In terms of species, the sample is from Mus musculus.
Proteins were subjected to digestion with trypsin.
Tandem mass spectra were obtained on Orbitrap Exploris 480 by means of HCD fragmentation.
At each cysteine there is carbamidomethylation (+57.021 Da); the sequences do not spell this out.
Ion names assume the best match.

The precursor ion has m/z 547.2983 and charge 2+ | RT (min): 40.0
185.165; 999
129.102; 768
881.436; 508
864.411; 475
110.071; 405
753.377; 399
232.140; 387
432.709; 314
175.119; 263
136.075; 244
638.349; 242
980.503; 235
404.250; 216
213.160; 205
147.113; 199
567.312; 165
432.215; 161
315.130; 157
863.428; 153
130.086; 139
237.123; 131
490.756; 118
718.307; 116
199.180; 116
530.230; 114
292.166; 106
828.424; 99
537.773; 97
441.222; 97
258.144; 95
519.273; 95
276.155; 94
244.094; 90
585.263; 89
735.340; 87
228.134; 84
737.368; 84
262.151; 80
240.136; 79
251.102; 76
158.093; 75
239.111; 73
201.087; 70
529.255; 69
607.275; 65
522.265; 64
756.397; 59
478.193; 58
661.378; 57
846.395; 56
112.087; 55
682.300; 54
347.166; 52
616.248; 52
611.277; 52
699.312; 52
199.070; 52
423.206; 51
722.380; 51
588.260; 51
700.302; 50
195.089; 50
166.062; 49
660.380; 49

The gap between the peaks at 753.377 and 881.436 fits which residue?
Difference 128.059, in line with glutamine (Q) (residue mass 128.059).

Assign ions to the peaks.
| m/z | ion |
|---|---|
| 129.102 | y1-H2O |
| 130.086 | y1-NH3 |
| 136.075 | imm. Y |
| 147.113 | y1 |
| 185.165 | a2 |
| 213.160 | b2 |
| 228.134 | int VQ |
| 244.094 | int QD |
| 258.144 | y2-H2O |
| 276.155 | y2 |
| 292.166 | int YK |
| 315.130 | int QDA |
| 404.250 | y3 |
| 432.215 | y7-H2O++ |
| 432.709 | y7-NH3++ |
| 441.222 | y7++ |
| 478.193 | int QDAY |
| 490.756 | y8++ |
| 567.312 | y4 |
| 638.349 | y5 |
| 753.377 | y6 |
| 863.428 | y7-H2O |
| 864.411 | y7-NH3 |
| 881.436 | y7 |
| 980.503 | y8 |

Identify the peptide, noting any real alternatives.
IVQDAYKEK [secure]

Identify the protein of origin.
NADP-dependent malic enzyme (Me1, P06801), residues 517 to 525.